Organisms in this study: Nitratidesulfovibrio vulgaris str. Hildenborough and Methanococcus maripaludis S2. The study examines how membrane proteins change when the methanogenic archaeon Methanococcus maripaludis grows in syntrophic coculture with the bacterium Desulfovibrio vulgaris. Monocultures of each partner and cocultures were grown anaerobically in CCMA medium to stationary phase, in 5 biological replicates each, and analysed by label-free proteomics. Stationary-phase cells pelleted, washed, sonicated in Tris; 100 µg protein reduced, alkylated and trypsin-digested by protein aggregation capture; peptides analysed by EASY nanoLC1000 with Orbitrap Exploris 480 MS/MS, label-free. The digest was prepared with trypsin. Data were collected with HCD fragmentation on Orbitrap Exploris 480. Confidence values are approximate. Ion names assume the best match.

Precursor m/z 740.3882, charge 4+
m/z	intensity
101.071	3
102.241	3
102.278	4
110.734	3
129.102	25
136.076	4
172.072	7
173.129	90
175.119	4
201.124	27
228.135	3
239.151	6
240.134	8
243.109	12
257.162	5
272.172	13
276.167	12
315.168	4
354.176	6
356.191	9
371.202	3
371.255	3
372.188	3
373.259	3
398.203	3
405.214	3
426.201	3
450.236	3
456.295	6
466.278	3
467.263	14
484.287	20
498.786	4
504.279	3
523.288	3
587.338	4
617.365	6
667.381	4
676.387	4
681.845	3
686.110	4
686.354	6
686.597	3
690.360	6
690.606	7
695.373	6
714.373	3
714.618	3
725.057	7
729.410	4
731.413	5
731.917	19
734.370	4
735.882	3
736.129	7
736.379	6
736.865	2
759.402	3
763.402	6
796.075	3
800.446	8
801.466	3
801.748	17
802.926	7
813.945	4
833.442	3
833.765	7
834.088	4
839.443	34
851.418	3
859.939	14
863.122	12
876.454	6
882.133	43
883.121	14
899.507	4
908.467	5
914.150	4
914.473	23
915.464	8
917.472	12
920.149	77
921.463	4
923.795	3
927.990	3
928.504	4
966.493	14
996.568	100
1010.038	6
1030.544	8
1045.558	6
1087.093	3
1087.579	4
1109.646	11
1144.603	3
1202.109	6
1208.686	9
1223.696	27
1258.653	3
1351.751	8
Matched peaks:
175.12: y1 +R
276.17: y2 +T
405.21: y3 +E
504.28: y4 +V
617.37: y5 +L
917.47: y8 +GQD
1045.56: y9 +K
523.29: y9^2
587.34: y10^2 +K
695.37: y12^2 +SE
759.40: y13^2 +Q
802.93: y14^2 +S
859.94: y15^2 +N
966.49: y17^2 +NV
1030.54: y18^2 +K
1087.09: y19^2 +L
725.06: y19^3
1144.60: y20^2 +D
763.40: y20^3
1202.11: y21^2 +D
801.75: y21^3
1258.65: y22^2 +L
839.44: y22^3
863.12: y23^3 +A
882.13: y24^3 +G
920.15: y25^3 +N
690.36: y25^4
201.12: b2 +SL
315.17: b3 +N
372.19: b4 +G
714.37: y6-H2O
450.24: y8-H2O^2
851.42: y15-NH3^2
354.18: b4-H2O
426.20: b5-NH3
173.13: a2
735.88: prec-H2O^4
736.13: prec-NH3^4
172.07: internal-NG
228.14: internal-LN
243.11: internal-NGA
356.19: internal-LNGA
101.07: imm. Q
690.61: y25^4 isotope
736.38: prec-NH3^4 isotope
Candidate: SLNGALDDLKNVNSQSEKKGQDLVETR (prob. 99%)
Molecular formula: C122H208N38O47; Explained intensity: 53%; Backbone bonds with an ion: 21 of 26; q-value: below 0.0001; Protein: Chromosome partition protein Smc (smc1, Q6LXF4); Protein positions: 329-355; Observed mass: 2957.524 Da; Order not shown by the fragments: S1-L2, N11-V12, S16-E17, G20-D22
Further peaks fit a co-eluting peptide: KQNLPVANMIVPR (2+, m/z 740.43): b2 257.16, y2 272.17, b3 371.20, b4 484.29, y6 729.41, y7 800.45, y9 996.57, y10 1109.65, b11 1208.69, y11 1223.70, y12 1351.75